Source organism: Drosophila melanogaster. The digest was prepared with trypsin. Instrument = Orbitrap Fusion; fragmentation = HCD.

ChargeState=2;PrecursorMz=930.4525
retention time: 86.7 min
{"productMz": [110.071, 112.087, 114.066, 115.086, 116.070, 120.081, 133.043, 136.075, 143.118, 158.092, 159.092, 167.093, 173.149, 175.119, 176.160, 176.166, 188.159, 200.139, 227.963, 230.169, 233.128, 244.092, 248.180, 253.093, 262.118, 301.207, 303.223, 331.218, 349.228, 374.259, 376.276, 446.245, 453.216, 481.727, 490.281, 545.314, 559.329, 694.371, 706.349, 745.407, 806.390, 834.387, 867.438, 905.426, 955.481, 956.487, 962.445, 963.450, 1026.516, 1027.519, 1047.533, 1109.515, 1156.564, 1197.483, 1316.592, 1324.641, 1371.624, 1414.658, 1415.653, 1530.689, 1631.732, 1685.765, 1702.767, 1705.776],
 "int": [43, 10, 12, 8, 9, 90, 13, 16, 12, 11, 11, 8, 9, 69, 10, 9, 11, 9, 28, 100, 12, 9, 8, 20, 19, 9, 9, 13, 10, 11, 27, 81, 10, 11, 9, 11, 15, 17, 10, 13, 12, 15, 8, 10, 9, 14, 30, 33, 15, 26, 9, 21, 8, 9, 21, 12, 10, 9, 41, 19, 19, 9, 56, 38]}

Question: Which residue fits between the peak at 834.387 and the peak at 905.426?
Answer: Between the peaks lies a gap of 71.039, matching alanine (A), for which the residue mass is 71.037.

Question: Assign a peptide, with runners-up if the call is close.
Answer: (tmt)-TDVC(cam)EAGFFNMLAR
Certainty: 0.99

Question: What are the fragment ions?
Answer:
intact tag	230.17
Imm-F	120.08
b2	446.25
y1	175.12
b7 13C	963.45
b7	962.45
b8	1109.52
b5	834.39
y9	1026.52
Imm-C(cam)	133.04
b1	331.22
a5	806.39
y1-NH3	158.09
b3	545.31
Imm-R-NH3	112.09
b6	905.43
y4	490.28
y8	955.48
y12	1414.66
a1	303.22

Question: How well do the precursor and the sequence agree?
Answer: Since the calculated m/z is 930.4527, the error works out to -0.2 ppm.